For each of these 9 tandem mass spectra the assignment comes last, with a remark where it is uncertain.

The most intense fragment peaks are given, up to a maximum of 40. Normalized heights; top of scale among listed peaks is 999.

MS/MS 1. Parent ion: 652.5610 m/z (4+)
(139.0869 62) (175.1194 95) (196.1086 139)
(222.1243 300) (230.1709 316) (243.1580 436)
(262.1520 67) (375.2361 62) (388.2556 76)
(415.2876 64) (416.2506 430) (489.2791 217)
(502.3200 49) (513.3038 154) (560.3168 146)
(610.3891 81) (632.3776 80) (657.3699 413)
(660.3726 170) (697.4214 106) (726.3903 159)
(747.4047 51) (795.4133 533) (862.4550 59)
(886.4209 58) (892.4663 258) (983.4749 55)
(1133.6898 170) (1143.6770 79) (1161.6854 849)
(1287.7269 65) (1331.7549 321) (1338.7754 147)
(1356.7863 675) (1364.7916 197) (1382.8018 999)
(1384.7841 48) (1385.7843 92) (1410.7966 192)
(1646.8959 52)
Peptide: [+229.1629]-WPFSGK[+229.1629]TS[+79.9663]PPC[+57.0215]S[+79.9663]PANLSR
ID confidence: highly likely, 90%
Also possible: [+229.1629]-WPFSGK[+229.1629]T[+79.9663]SPPC[+57.0215]S[+79.9663]PANLSR (less likely, 10%)
Mods: a TMT 6/10/11-plex tag on the N-terminus, a TMT 6/10/11-plex tag on K6, phosphorylation on S8, carbamidomethylation on C11 and phosphorylation on S12
Formula: C104[13C]8H175N27[15N]2O36P2S
Calculated mass: 2606.2160 Da
Matched intensity: 48%
Source protein: Choline-phosphate cytidylyltransferase A (PCYT1A, P49585)
Order taken from the database: G5-K6, T7-S12
What each peak is under the best match:
175.1194  y(1)
230.1709  cleaved tag
262.1520  y(2)
375.2361  y(3)
388.2556  a(1)
415.2876  internal GK[+229.1629]
416.2506  b(1)
489.2791  y(4)
502.3200  internal SGK[+229.1629]
513.3038  b(2)
560.3168  y(5)
632.3776  a(3)
657.3699  y(6)
660.3726  b(3)
726.3903  y(7)-H3PO4
747.4047  b(4)
886.4209  y(8)-H3PO4
983.4749  y(9)-H3PO4
1133.6898  a(6)
1143.6770  b(6)-H2O
1161.6854  b(6)
1331.7549  b(8)-H3PO4

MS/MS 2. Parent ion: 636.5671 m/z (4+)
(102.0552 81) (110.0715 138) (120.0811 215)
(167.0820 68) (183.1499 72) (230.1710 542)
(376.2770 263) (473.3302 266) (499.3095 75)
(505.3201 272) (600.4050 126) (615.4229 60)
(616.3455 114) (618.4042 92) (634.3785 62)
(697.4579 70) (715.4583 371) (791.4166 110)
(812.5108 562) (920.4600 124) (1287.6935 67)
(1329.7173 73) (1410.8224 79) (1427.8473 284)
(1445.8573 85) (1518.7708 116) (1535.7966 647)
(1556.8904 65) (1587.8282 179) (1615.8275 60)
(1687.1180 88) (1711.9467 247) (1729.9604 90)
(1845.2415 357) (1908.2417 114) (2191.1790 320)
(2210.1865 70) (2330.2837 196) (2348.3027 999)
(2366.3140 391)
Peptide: [+229.1629]-S[+79.9663]LSYEEPRRHS[+79.9663]PPIEK[+229.1629]
ID confidence: more likely than not, 75%
Also possible: [+229.1629]-SLS[+79.9663]YEEPRRHS[+79.9663]PPIEK[+229.1629] (less likely, 25%)
Source protein: mRNA-decapping enzyme 1B (DCP1B, Q8IZD4)
What each peak is under the best match:
102.0552  imm(E)
110.0715  imm(H)
230.1710  cleaved tag
376.2770  y(1)
499.3095  b(3)-H3PO4
505.3201  y(2)
618.4042  y(3)
715.4583  y(4)
791.4166  b(5)-H3PO4
812.5108  y(5)
920.4600  b(6)-H3PO4
1329.7173  b(9)-H3PO4
1427.8473  y(10)-H3PO4
1556.8904  y(11)-H3PO4

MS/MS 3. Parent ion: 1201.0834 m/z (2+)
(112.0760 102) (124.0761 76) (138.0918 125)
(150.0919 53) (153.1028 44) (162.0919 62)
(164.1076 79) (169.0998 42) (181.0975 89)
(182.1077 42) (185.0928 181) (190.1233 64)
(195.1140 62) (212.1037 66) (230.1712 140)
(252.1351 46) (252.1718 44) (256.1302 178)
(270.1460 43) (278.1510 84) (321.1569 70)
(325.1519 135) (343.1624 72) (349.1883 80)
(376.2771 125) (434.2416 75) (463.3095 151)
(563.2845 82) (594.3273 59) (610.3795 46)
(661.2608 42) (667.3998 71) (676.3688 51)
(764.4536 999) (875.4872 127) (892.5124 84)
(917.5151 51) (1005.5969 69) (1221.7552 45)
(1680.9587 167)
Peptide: [+42.0106]-AAASVT[+79.9663]PPGS[+79.9663]LELLQPGFSK[+229.1629]
ID confidence: highly likely, 95%
Mods: acetylation on the N-terminus, phosphorylation on T6, phosphorylation on S10 and a TMT 6/10/11-plex tag on K20
Formula: C99[13C]4H168N23[15N]O37P2
Calculated mass: 2400.1582 Da
Matched intensity: 64%
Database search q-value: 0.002
Source protein: TNF receptor-associated factor 2 (TRAF2, Q12933)
Order taken from the database: A1-A2, V5-L13
What each peak is:
185.0928  b(2)
195.1140  internal PP
230.1712  cleaved tag
252.1351  internal PPG
256.1302  b(3)
325.1519  b(4)-H2O
343.1624  b(4)
376.2771  y(1)
463.3095  y(2)
610.3795  y(3)
661.2608  internal PPGS[+79.9663]LE
667.3998  y(4)
764.4536  y(5)
875.4872  y(6)-NH3
892.5124  y(6)
1005.5969  y(7)
1680.9587  y(14)-H3PO4

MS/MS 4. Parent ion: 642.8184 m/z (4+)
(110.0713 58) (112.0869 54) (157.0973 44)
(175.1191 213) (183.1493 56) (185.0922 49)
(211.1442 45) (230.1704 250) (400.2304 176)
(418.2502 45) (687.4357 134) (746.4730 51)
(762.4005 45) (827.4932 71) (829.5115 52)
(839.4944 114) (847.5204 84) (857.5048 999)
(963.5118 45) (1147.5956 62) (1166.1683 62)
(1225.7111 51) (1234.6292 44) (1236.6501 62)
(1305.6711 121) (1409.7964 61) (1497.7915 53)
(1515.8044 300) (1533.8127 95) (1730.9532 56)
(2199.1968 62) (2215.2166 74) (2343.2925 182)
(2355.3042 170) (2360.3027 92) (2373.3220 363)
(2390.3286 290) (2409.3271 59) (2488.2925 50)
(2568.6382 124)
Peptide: [+229.1629]-STLRST[+79.9663]PLASPSPSPGRS[+79.9663]PQR
ID confidence: about even, 50%
Also possible: [+229.1629]-STLRST[+79.9663]PLASPSPS[+79.9663]PGRSPQR (less likely, 20%); [+229.1629]-STLRS[+79.9663]TPLASPSPSPGRS[+79.9663]PQR (less likely, 10%); something else (less likely, 20%)
What each peak is under the best match:
112.0869  imm(R-NH3)
157.0973  internal SP-CO
175.1191  y(1)
183.1493  internal PL-CO
185.0922  internal SP
211.1442  internal PL
230.1704  cleaved tag
400.2304  y(3)
418.2502  b(2)
687.4357  b(4)
857.5048  b(6)-H3PO4
963.5118  y(9)-H3PO4
1225.7111  b(10)-H3PO4
1234.6292  y(12)-H3PO4
1236.6501  b(9)
1305.6711  b(10)-H2O
1409.7964  b(12)-H3PO4
1515.8044  y(15)-H3PO4

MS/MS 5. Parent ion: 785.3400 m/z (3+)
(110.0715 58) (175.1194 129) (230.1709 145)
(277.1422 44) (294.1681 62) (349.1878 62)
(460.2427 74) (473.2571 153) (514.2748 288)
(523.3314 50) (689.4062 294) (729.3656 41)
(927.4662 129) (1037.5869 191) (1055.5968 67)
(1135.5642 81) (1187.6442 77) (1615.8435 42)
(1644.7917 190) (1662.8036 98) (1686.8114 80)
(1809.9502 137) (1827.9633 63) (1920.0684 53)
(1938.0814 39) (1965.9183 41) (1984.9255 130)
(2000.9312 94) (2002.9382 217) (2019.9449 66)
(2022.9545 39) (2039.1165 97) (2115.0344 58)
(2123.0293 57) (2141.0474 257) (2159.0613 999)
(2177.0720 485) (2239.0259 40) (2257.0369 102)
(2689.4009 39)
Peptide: [+229.1629]-AGDSK[+229.1629]SGGS[+79.9663]GSES[+79.9663]DHTTR
ID confidence: less likely, 10%
Also possible: [+229.1629]-AGDSK[+229.1629]S[+79.9663]GGSGSES[+79.9663]DHTTR (less likely, 10%); [+229.1629]-AGDS[+79.9663]K[+229.1629]SGGSGSES[+79.9663]DHTTR (less likely, 10%); [+229.1629]-AGDSK[+229.1629]S[+79.9663]GGSGS[+79.9663]ESDHTTR (less likely, 10%); something else (about even, 60%)
What each peak is under the best match:
110.0715  imm(H)
175.1194  y(1)
230.1709  cleaved tag
473.2571  b(3)
514.2748  y(4)
1187.6442  b(9)-H3PO4

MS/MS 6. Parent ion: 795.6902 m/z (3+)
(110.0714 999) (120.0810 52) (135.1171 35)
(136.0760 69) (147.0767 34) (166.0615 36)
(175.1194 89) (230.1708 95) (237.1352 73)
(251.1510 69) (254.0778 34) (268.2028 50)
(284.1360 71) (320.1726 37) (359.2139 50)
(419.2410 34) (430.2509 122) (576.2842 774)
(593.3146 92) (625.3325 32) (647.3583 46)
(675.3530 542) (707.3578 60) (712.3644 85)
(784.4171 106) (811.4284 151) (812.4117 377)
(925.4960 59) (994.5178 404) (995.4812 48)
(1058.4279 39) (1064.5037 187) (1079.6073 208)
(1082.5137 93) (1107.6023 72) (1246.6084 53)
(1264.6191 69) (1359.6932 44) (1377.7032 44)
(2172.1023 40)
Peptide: [+229.1629]-SSGDVHLS[+79.9663]ISS[+79.9663]DVSTFTTR
ID confidence: more likely than not, 75%
Also possible: [+229.1629]-SSGDVHLS[+79.9663]IS[+79.9663]SDVSTFTTR (less likely, 20%)
Source protein: Phosphatidylinositol-binding clathrin assembly protein (PICALM, Q13492)
What each peak is under the best match:
110.0714  imm(H)
120.0810  imm(F)
175.1194  y(1)
230.1708  cleaved tag
237.1352  internal VH
251.1510  internal HL
576.2842  b(4)
625.3325  y(5)
647.3583  a(5)
675.3530  b(5)
712.3644  y(6)
784.4171  a(6)
811.4284  y(7)
812.4117  b(6)
925.4960  b(7)
994.5178  b(8)-H3PO4
995.4812  y(9)-H3PO4
1082.5137  y(10)-H3PO4
1107.6023  b(9)-H3PO4

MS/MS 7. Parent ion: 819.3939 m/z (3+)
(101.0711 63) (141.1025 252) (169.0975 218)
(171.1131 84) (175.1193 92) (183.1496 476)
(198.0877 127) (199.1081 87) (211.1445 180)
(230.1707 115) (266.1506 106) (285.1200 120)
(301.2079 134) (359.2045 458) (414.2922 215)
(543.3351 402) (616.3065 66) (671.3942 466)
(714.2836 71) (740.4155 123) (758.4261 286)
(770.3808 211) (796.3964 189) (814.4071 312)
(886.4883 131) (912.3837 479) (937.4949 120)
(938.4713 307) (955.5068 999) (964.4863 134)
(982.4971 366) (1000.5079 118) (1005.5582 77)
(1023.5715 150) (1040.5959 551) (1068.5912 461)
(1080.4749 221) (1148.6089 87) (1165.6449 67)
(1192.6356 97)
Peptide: [+229.1629]-ALEQSQS[+79.9663]LPLPAPTSTS[+79.9663]PSR
ID confidence: highly likely, 85%
Also possible: [+229.1629]-ALEQSQS[+79.9663]LPLPAPTS[+79.9663]TSPSR (less likely, 10%); [+229.1629]-ALEQSQS[+79.9663]LPLPAPTST[+79.9663]SPSR (less likely, 5%)
Mods: a TMT 6/10/11-plex tag on the N-terminus, phosphorylation on S7 and phosphorylation on S17
Formula: C96[13C]4H169N26[15N]O40P2
Calculated mass: 2455.1600 Da
Matched intensity: 76%
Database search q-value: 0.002
Source protein: Guanine nucleotide exchange factor DBS (MCF2L, O15068)
Order taken from the database: S7-L10, P11-A12, P13-T14, S15-S17, P18-S19
What each peak is under the best match:
101.0711  imm(Q)
141.1025  internal PA-CO
169.0975  internal PA
171.1131  internal PT-CO
175.1193  y(1)
183.1496  internal LP-CO
199.1081  internal PT
211.1445  internal LP
230.1707  cleaved tag
266.1506  internal PAP
301.2079  b(1)
359.2045  y(3)
414.2922  b(2)
543.3351  b(3)
616.3065  y(6)-H3PO4
671.3942  b(4)
714.2836  y(6)
740.4155  b(5)-H2O
758.4261  b(5)
814.4071  y(8)-H3PO4
886.4883  b(6)
912.3837  y(8)
955.5068  b(7)-H3PO4
982.4971  y(10)-H3PO4
1068.5912  b(8)-H3PO4
1080.4749  y(10)
1165.6449  b(9)-H3PO4
1192.6356  y(12)-H3PO4

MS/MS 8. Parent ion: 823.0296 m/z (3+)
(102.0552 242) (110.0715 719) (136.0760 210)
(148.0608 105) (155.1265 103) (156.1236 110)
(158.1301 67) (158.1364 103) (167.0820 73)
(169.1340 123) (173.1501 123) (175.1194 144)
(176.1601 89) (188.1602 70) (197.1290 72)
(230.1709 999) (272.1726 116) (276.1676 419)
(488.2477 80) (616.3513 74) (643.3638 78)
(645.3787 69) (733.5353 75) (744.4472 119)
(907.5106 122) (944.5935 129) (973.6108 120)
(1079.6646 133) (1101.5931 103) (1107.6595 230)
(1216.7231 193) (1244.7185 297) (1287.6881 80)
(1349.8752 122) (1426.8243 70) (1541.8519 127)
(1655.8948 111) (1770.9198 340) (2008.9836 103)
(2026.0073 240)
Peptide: [+229.1629]-LSQSVYHGASS[+79.9663]EGSLS[+79.9663]PDTR
ID confidence: less likely, 25%
Also possible: [+229.1629]-LSQSVYHGASSEGS[+79.9663]LS[+79.9663]PDTR (less likely, 25%); [+229.1629]-LSQSVYHGAS[+79.9663]SEGSLS[+79.9663]PDTR (less likely, 20%); [+229.1629]-LSQSVYHGASS[+79.9663]EGS[+79.9663]LSPDTR (less likely, 5%); something else (less likely, 25%)
What each peak is under the best match:
102.0552  imm(E)
110.0715  imm(H)
136.0760  imm(Y)
175.1194  y(1)
230.1709  cleaved tag
276.1676  y(2)
488.2477  y(4)
645.3787  b(4)
744.4472  b(5)
907.5106  b(6)
1101.5931  b(8)

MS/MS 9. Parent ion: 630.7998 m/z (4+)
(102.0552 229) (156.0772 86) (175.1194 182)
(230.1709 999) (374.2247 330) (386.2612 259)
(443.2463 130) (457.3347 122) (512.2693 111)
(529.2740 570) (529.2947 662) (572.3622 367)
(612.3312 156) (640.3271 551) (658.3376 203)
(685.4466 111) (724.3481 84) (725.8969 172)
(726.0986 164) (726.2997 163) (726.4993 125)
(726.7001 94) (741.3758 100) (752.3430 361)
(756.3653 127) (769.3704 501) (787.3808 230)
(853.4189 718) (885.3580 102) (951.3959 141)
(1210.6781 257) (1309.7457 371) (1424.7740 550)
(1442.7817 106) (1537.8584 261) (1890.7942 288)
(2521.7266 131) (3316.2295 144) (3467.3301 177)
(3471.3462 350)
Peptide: [+229.1629]-SGS[+79.9663]SQELDVK[+229.1629]PSAS[+79.9663]PQER
ID confidence: more likely than not, 65%
Also possible: [+229.1629]-SGSS[+79.9663]QELDVK[+229.1629]PSAS[+79.9663]PQER (less likely, 25%); [+229.1629]-SGS[+79.9663]SQELDVK[+229.1629]PS[+79.9663]ASPQER (less likely, 5%)
Source protein: Serine/arginine repetitive matrix protein 2 (SRRM2, Q9UQ35)
What each peak is under the best match:
102.0552  imm(E)
175.1194  y(1)
230.1709  cleaved tag
374.2247  b(2)
443.2463  b(3)-H3PO4
529.2740  y(4)
572.3622  internal DVK[+229.1629]
658.3376  b(5)-H3PO4
685.4466  internal LDVK[+229.1629]
756.3653  y(7)-H3PO4
787.3808  b(6)-H3PO4
853.4189  y(8)-H3PO4
885.3580  b(6)
951.3959  y(8)
1210.6781  y(9)-H3PO4
1309.7457  y(10)-H3PO4
1424.7740  y(11)-H3PO4
1537.8584  y(12)-H3PO4

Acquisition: Sample origin: Homo sapiens. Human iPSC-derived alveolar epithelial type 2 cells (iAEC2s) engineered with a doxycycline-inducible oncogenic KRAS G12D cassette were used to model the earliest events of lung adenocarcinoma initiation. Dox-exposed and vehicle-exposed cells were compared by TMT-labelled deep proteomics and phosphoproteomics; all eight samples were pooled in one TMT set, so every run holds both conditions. Protein digestion was performed with trypsin. MS used: Q Exactive HF-X. These are deconvoluted peaks, so an ion of higher charge, the precursor included, can appear at its 1+ m/z.